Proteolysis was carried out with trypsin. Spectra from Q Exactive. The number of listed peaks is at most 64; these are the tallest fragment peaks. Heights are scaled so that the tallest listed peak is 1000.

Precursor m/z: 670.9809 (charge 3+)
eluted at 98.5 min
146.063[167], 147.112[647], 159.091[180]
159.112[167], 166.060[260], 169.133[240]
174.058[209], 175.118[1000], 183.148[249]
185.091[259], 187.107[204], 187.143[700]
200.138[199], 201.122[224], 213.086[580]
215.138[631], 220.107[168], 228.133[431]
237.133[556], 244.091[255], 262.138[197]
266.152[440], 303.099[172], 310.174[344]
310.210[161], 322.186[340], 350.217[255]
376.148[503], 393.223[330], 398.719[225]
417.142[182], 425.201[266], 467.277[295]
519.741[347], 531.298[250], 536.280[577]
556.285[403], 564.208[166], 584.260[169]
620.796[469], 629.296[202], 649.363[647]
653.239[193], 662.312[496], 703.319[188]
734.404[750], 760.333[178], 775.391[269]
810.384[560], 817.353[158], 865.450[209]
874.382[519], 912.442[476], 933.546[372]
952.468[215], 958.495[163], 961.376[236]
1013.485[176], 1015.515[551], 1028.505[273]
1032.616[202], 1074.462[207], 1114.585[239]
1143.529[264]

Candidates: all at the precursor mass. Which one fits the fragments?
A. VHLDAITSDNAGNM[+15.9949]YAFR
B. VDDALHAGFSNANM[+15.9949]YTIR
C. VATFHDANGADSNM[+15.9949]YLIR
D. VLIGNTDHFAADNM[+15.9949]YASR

A
Matched b and y ions stand at 11 for A, 2 for B, 2 for C and 1 for D.

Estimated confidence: high
Annotation: y1 = 175.12; b2 = 237.13; y2 = 322.19; b3 = 350.22; y3 = 393.22; b5 = 536.28; y4 = 556.29; b6 = 649.36; y5 = 703.32; y7-CH4SO = 810.38; y7 = 874.38; b9 = 952.47